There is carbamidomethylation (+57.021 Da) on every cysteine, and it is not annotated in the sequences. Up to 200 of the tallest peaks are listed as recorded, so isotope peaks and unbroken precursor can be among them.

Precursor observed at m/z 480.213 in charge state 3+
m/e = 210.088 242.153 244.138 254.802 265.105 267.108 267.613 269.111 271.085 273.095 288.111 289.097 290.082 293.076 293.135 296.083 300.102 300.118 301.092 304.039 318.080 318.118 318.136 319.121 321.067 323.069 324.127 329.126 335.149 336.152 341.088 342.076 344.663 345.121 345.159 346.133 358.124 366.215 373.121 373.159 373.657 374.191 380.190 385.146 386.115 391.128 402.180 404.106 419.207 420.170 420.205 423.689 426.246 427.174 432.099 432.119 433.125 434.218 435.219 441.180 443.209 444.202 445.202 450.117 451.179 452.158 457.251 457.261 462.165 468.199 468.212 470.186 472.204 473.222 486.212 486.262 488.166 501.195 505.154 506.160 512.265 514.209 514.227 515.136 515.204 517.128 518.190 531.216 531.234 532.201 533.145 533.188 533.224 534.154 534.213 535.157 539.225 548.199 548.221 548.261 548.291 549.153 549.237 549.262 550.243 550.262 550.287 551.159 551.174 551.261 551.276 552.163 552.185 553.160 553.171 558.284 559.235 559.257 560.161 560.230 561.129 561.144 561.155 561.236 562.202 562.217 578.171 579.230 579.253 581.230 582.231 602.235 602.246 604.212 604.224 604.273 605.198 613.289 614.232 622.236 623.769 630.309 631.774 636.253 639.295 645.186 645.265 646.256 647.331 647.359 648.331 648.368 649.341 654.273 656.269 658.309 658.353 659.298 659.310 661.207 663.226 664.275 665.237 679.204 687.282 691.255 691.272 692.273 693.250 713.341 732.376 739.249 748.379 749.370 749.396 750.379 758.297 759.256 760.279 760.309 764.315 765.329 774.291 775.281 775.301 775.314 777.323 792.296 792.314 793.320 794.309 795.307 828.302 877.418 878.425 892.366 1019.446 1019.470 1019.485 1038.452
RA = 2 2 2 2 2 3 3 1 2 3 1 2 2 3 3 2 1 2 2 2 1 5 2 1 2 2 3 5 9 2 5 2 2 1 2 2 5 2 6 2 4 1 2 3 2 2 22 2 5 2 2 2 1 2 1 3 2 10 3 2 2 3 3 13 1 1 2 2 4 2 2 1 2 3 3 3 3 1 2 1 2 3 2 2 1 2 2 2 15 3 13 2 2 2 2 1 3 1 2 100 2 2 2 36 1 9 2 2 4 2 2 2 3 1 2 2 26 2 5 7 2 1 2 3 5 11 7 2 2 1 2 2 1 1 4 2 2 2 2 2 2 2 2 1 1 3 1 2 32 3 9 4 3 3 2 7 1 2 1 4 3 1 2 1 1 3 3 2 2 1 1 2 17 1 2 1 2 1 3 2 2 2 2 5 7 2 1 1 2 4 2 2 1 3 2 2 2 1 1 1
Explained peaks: 335.149: y2 +CR; 434.218: y3 +V; 548.261: y4 +N; 647.331: y5 +V; 748.379: y6 +T; 877.418: y7 +E; 242.153: b2 +IQ; 402.180: b3 +C; 562.217: b4 +C; 691.255: b5 +E; 792.296: b6 +T; 531.234: y4-NH3; 630.309: y5-NH3; 1019.446: y8-H2O; 654.273: y10-H2O²⁺; 774.291: b6-H2O; 775.281: b6-NH3; 374.191: a3; 534.213: a4; 289.097: int QC; 290.082: int CE; 293.076: int CC-CO; 321.067: int CC; 373.121: int CET-H2O; 391.128: int CET; 473.222: int VNVC; 551.159: int CCET; 578.171: int QCCE; 336.152: y2 iso1; 435.219: y3 iso1; 648.331: y5 iso1; 878.425: y7 iso1
Likeliest peptide: IQCCETVNVCR
Assignment confidence: 0.99
Modified residues: only the fixed ones
Calculated monoisotopic mass: 1437.6163 Da
Share of listed intensity explained: 38%
Bond coverage: 8 of 10
From protein: Mucin-5AC (MUC5AC, P98088)
Species: Homo sapiens

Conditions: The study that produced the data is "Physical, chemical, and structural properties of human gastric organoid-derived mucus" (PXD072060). The study's record names Homo sapiens and Sus scrofa domesticus. The enzyme used for digestion was trypsin. Run on Bruker Daltonics timsTOF series.